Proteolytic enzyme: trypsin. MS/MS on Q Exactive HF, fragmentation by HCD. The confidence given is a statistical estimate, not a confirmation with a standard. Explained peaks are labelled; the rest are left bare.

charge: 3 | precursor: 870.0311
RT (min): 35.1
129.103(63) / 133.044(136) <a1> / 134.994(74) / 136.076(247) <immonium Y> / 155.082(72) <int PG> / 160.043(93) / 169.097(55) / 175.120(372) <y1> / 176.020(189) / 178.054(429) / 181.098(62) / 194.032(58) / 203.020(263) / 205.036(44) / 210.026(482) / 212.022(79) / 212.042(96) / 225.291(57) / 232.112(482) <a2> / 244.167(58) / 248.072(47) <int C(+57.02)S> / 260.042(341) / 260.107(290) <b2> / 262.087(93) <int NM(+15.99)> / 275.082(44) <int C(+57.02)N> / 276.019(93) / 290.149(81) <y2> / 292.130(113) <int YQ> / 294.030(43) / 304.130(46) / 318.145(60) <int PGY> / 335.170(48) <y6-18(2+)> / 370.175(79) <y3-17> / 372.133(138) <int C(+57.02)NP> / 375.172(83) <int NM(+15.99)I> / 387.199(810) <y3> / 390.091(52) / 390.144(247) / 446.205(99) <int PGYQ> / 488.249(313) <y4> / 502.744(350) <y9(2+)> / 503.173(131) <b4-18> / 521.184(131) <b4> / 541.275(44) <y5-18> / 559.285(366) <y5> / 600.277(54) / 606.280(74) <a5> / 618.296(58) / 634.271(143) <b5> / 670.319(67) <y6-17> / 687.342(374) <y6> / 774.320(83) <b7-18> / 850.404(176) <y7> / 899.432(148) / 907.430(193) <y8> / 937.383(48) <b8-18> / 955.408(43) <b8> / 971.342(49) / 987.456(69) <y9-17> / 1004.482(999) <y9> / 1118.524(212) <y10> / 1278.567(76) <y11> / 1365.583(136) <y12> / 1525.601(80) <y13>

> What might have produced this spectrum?
* C(+57.02)VNM(+15.99)IGTYQC(+57.02)SC(+57.02)NPGYQATPDR (almost certain)

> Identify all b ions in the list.
b2, b4, b5 and b8.